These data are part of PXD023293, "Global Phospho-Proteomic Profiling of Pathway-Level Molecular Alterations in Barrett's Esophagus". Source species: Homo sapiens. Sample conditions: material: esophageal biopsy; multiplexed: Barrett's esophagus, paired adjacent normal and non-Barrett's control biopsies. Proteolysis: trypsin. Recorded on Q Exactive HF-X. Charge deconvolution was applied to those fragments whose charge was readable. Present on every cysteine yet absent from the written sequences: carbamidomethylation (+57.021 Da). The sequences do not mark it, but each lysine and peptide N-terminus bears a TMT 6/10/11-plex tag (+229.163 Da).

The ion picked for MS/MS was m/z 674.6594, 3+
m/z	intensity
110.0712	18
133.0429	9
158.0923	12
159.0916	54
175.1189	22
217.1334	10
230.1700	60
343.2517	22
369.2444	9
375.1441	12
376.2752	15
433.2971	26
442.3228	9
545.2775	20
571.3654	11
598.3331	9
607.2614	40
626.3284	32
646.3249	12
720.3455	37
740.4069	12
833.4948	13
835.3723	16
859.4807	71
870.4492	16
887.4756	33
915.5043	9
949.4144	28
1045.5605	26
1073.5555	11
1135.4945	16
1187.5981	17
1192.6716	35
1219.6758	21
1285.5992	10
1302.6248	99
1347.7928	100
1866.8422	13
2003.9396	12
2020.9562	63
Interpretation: RPCPFWNDISQCGR (high)
Modified residues: only the fixed ones
Calculated mass: 2020.9563 Da
Mass error: +0.0 ppm
Share of listed intensity explained: 60%
Bond coverage: 7 of 13
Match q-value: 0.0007
Protein: ERO1-like protein alpha (ERO1A, Q96HE7)
Order not shown by the fragments: R1-P4, S10-G13
Fragment annotation:
110.0712	18	unassigned
133.0429	9	immonium C(cam)
158.0923	12	y(1)-NH3
159.0916	54	immonium W
175.1189	22	y(1)
217.1334	10	unassigned
230.1700	60	intact tag
343.2517	22	unassigned
369.2444	9	unassigned
375.1441	12	y(3)-NH3
376.2752	15	unassigned
433.2971	26	unassigned
442.3228	9	unassigned
545.2775	20	unassigned
571.3654	11	unassigned
598.3331	9	unassigned
607.2614	40	y(5)
626.3284	32	b(3)-NH3
646.3249	12	unassigned
720.3455	37	y(6)
740.4069	12	b(4)
833.4948	13	unassigned
835.3723	16	y(7)
859.4807	71	a(5)
870.4492	16	b(5)-NH3
887.4756	33	b(5)
915.5043	9	unassigned
949.4144	28	y(8)
1045.5605	26	a(6)
1073.5555	11	b(6)
1135.4945	16	y(9)
1187.5981	17	b(7)
1192.6716	35	unassigned
1219.6758	21	unassigned
1285.5992	10	b(8)-NH3
1302.6248	99	b(8)
1347.7928	100	unassigned
1866.8422	13	unassigned
2003.9396	12	unassigned
2020.9562	63	unassigned